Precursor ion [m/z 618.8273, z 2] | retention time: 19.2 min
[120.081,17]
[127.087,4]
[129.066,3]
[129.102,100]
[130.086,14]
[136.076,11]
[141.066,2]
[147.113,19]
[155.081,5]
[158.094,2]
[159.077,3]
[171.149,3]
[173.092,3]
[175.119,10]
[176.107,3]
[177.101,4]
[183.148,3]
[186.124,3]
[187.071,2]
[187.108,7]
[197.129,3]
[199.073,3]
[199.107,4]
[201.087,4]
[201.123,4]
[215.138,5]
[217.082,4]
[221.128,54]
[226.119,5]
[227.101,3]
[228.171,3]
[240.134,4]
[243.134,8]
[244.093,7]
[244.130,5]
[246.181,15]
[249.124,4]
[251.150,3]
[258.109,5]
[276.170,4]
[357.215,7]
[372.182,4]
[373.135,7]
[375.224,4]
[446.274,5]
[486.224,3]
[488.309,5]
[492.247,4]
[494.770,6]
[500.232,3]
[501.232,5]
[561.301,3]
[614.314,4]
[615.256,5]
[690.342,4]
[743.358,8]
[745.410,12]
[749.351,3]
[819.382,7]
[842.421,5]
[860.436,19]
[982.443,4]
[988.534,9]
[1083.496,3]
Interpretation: TFKDGAELEVK (confidence 0.99)
Molecular formula: C55H89N13O19 | Precursor neutral mass: 1235.640 Da | Order taken from the database: T1-F2, G5-E7
Peak annotations: 147.113 y1, 246.181 y2, 375.224 y3, 488.309 y4, 745.410 y7, 860.436 y8, 988.534 y9, 494.770 y9^2, 249.124 b2, 492.247 b4, 749.351 b7, 129.102 y1-H2O, 130.086 y1-NH3, 228.171 y2-H2O, 357.215 y3-H2O, 842.421 y8-H2O, 221.128 a2, 244.093 internal-DGA, 258.109 internal-GAE, 373.135 internal-DGAE, 120.081 imm(F)

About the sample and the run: Experimental condition: organism: Alternaria alternata; material: resting conidia. Digest: trypsin. The instrument used was Q Exactive.